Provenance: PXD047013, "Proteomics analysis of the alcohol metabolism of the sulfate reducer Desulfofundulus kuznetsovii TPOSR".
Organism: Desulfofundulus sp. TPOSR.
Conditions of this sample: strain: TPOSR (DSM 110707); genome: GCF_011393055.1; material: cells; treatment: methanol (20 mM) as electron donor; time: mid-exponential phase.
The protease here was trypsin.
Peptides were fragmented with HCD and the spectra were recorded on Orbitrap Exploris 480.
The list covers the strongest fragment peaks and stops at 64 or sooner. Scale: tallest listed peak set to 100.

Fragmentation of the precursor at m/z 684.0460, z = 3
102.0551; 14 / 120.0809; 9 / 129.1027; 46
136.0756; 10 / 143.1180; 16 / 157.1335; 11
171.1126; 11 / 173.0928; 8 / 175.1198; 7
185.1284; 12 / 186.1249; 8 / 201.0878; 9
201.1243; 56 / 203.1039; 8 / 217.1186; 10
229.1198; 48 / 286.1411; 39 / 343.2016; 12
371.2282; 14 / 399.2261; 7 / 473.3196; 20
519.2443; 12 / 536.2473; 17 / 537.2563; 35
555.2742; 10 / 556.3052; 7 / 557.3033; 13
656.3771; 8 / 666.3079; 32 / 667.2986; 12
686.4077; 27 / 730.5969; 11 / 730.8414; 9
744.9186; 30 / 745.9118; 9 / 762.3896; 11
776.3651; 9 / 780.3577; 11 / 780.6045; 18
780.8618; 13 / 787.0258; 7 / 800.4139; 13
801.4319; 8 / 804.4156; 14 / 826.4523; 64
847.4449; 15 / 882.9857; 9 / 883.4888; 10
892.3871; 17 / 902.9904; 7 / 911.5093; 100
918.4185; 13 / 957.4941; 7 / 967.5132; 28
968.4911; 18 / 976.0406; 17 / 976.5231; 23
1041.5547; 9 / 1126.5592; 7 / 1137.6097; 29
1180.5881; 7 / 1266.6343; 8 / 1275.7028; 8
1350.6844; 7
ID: VEGLYGRPPAPIDPDVARK
Match confidence: 0.99
Also possible: none
Formula: C92H148N26O27 | Calculated mass: 2049.1007 Da | Explained intensity: 55% | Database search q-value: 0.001 | Protein match: Oxaloacetate decarboxylase, alpha subunit (SAMN02745219_01775, A0A1M6GL86) | Residues: 368-386 | Measured neutral mass: 2049.116 Da
Fragment annotation: 473.3196: y4, 343.2016: y6^2, 800.4139: y7, 1275.7028: y12, 744.9186: y14^2, 826.4523: y15^2, 882.9857: y16^2, 911.5093: y17^2, 976.0406: y18^2, 229.1198: b2, 286.1411: b3, 399.2261: b4, 1137.6097: b11, 129.1027: y1-18, 902.9904: y17-17^2, 967.5132: y18-17^2, 201.1243: a2, 371.2282: a4, 143.1180: int GL-28, 171.1126: int GL, 102.0551: Imm-E, 136.0756: Imm-Y, 883.4888: y16^2 isotope